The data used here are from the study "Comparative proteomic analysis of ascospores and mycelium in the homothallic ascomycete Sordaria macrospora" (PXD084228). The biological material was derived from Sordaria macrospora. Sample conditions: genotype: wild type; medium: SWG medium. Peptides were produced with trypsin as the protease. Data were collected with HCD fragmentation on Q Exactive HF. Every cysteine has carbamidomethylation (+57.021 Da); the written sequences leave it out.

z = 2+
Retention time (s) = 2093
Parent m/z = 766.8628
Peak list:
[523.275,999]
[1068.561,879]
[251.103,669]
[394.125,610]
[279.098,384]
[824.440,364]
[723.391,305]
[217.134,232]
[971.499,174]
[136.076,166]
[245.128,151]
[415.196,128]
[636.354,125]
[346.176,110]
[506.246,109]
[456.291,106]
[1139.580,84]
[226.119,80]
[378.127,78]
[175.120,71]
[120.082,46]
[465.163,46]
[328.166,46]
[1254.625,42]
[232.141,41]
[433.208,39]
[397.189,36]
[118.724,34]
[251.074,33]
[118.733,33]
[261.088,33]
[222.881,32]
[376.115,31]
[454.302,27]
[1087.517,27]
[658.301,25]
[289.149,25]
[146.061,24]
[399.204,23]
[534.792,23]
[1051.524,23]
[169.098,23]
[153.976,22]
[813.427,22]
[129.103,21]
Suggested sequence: DYDAPFTSIPGHGR (prob. 0.99)
Error: +3.6 ppm; Matched intensity: 86%; Protein match: Uncharacterized protein (SMACR_03939, A0A8S9A350); Protein's organism: Sordaria macrospora; Residues the ladder does not order: D1-Y2, P10-H12
Peak assignments: 523.275 (y(5)+) | 1068.561 (y(10)+) | 251.103 (a(2)+) | 394.125 (b(3)+) | 279.098 (b(2)+) | 824.440 (y(8)+) | 723.391 (y(7)+) | 217.134 (internal-PF-CO) | 971.499 (y(9)+) | 136.076 (immonium Y) | 245.128 (internal-PF) | 636.354 (y(6)+) | 346.176 (internal-PFT) | 506.246 (y(5)-NH3+) | 175.120 (y(1)+) | 120.082 (immonium F) | 465.163 (b(4)+) | 328.166 (internal-PFT-H2O) | 1254.625 (y(12)+) | 232.141 (y(2)+) | 433.208 (internal-PFTS) | 261.088 (b(2)-H2O+) | 376.115 (b(3)-H2O+) | 169.098 (internal-AP)